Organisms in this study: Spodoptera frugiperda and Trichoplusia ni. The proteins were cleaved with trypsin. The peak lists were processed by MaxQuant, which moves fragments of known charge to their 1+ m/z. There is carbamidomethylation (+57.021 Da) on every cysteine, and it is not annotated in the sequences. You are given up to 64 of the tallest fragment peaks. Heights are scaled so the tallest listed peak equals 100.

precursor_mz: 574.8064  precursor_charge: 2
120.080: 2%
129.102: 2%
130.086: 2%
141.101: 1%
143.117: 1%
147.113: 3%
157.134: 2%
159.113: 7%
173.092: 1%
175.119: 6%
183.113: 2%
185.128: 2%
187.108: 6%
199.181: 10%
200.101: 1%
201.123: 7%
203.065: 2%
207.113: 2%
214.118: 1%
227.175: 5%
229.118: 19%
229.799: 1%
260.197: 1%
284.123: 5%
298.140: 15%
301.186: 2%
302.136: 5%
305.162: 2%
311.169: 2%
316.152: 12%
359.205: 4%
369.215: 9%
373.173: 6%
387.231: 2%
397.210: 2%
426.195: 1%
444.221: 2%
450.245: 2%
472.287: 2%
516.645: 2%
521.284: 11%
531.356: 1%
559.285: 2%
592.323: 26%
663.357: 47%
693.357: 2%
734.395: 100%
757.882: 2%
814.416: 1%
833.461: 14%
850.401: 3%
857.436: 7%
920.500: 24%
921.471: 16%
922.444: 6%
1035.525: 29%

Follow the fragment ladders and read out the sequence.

For precursor m/z 574.8064 and charge 2+: neutral mass 1147.598 Da.

Reading the y ions from the C-terminus, with water plus a proton (19.018) as the start:
y1 175.119: +156.101 = R
y3 450.245: +275.126 = a gap that could be F + Q, or K + M(+15.99)
y4 521.284: +71.039 = A
y5 592.323: +71.039 = A
y6 663.357: +71.034 = A
y7 734.395: +71.038 = A
y8 833.461: +99.066 = V
y9 920.500: +87.039 = S
y10 1035.525: +115.025 = D
Gap from the last y ion to MH+: 113.08 = L/I

b series read N-terminus first; origin at a proton (1.007):
b2 229.118: +228.111 = a gap that could be D + L/I, or E + V, or M + P
b3 316.152: +87.034 = S

Putting the steps together: LDSVAAAA[275.126]R. This is not a full sequence. Read L as L or I.

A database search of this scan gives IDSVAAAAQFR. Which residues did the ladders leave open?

Gap 275.126 -> QF (275.127)
The peptide's calculated mass is 1147.599 Da.

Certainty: 99%
Interpreted peaks: 120.080: F immonium | 159.113: int. SV-28 | 175.119: y1 | 187.108: int. SV | 200.101: int. AQ | 201.123: a2 | 203.065: int. DS | 214.118: int. AAA | 229.118: b2 | 284.123: int. DSV-18 | 298.140: b3-18 | 302.136: int. DSV | 305.162: y2-17 | 316.152: b3 | 373.173: int. DSVA | 397.210: b4-18 | 450.245: y3 | 521.284: y4 | 592.323: y5 | 663.357: y6 | 734.395: y7 | 833.461: y8 | 920.500: y9 | 1035.525: y10